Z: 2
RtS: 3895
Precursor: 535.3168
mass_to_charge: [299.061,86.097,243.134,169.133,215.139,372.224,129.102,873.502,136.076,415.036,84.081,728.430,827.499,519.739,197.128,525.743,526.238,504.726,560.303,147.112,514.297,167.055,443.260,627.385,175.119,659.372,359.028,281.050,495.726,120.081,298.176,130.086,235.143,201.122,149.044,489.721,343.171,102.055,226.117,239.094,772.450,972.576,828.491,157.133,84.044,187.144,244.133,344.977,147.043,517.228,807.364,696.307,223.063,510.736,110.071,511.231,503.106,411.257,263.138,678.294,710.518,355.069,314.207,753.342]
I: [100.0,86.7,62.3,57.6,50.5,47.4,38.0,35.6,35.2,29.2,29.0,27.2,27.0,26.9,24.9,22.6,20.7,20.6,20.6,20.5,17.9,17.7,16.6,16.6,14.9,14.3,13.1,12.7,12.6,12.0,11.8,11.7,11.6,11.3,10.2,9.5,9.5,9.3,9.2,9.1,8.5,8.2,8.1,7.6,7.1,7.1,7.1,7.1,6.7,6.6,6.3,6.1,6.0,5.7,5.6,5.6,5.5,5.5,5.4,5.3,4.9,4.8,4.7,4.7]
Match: LEVTLAAPQK
Estimated probability: 99%
Molecular formula: C48H84N12O15
Error: +1.1 ppm
Bond coverage: 7 of 9
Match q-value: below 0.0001
Protein: Dipeptide ABC transporter (Dipeptide-binding lipoprotein) (BATR1942_04165, A0ABM5LVM4)
Species: Bacillus atrophaeus
Neutral mass: 1068.619 Da
Order not shown by the fragments: L1-E2, P8-Q9
Peaks accounted for: 86.097 (immonium L/I), 243.134 (b2), 215.139 (a2), 372.224 (y3), 129.102 (y1-H2O), 84.081 (immonium K-NH3), 728.430 (y7), 827.499 (y8), 147.112 (y1), 514.297 (y5), 443.260 (y4), 627.385 (y6), 130.086 (y1-NH3), 102.055 (immonium E), 84.044 (immonium E-H2O), 314.207 (a3)

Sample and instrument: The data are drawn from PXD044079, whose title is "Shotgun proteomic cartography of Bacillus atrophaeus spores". organism=Bacillus atrophaeus ATCC 9372. Sample details: strain: ATCC 9372; material: spores; extract: SDS-PAGE single band, trypsin digest. Peptides were produced with trypsin as the protease. The instrument used was Q Exactive HF.